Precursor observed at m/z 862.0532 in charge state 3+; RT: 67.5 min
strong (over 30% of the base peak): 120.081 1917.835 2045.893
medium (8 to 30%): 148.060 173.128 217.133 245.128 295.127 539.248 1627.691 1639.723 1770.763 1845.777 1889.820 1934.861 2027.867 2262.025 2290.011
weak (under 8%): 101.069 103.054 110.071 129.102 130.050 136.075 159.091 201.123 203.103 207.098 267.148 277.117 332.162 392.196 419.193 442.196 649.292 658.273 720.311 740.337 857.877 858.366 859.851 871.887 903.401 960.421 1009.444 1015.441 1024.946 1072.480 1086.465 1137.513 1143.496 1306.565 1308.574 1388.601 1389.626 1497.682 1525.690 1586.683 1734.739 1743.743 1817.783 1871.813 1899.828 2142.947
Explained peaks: 148.060: y1+ +E, 295.127: y2+ +F, 442.196: y3+ +F, 539.248: y4+ +P, 201.123: b2+ +SL, 332.162: b3+ +M, 419.193: b4+ +S, 740.337: b7+ +PSH, 903.401: b8+ +Y, 960.421: b9+ +G, 1525.690: b14+, 1639.723: b15+ +N, 1770.763: b16+ +M, 1917.835: b17+ +F, 2045.893: b18+ +Q, 2142.947: b19+ +P, 2290.011: b20+ +F, 130.050: y1-H2O+, 277.117: y2-H2O+, 649.292: y5-H2O+, 1899.828: b17-H2O+, 2027.867: b18-H2O+, 173.128: a2+, 1497.682: a14+, 2262.025: a20+, 217.133: PF-CO internal, 245.128: PF internal, 392.196: PFF internal, 110.071: immonium H, 120.081: immonium F, 136.075: immonium Y
Suggested sequence: SLMSPSHYGPPSFHNMFQPFFE (confidence 99%)
Theoretical neutral mass: 2583.1351 Da
Error: +1.0 ppm
Explained intensity: 77%
Bond coverage: 14 of 21
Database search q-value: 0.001
Source protein: Clusterin (Clu, Q06890)
Protein's organism: Mus musculus

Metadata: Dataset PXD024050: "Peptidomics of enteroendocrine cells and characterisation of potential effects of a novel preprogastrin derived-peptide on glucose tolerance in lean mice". organism=Mus musculus. Take into account that no protease digestion was applied to these peptides. Which instrument? Q Exactive.